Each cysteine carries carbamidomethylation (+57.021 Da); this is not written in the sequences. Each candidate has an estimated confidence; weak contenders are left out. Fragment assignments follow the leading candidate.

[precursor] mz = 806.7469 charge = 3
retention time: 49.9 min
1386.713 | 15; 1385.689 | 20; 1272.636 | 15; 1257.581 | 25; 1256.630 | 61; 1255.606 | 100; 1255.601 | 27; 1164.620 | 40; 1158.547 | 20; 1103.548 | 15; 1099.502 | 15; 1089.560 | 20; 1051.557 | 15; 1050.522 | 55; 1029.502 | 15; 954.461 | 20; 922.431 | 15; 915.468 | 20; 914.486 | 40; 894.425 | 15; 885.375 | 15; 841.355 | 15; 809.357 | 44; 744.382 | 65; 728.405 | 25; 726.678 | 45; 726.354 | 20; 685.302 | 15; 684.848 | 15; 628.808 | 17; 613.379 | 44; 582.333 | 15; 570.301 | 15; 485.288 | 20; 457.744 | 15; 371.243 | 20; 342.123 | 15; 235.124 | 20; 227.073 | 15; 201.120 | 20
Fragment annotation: 371.243 y3 +PVR; 485.288 y4 +N; 613.379 y5 +K; 728.405 y6 +D; 914.486 y7 +W; 457.744 y7++; 1029.502 y8 +D; 1158.547 y9 +E; 1255.606 y10 +P; 684.848 y11++ +I; 726.354 y18+++; 1050.522 b9; 894.425 b15-H2O++
Peptide call: LKPHLMSQDIPEDWDKNPVR, 90%
Formula: C107H168N30O32S
Calculated mass: 2417.2162 Da
Intensity explained: 39%
Order not shown by the fragments: L1-K2, P3-D9, P18-R20

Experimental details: The sample comes from Oncorhynchus mykiss. Conditions of this sample: material: posterior intestinal mucosa; treatment: Yersinia ruckeri biotype 1 (CSF007-82) bath exposure; time: 3 days post exposure; extract: FASP tryptic digest. Protein cleavage by trypsin. Recorded on TripleTOF 5600.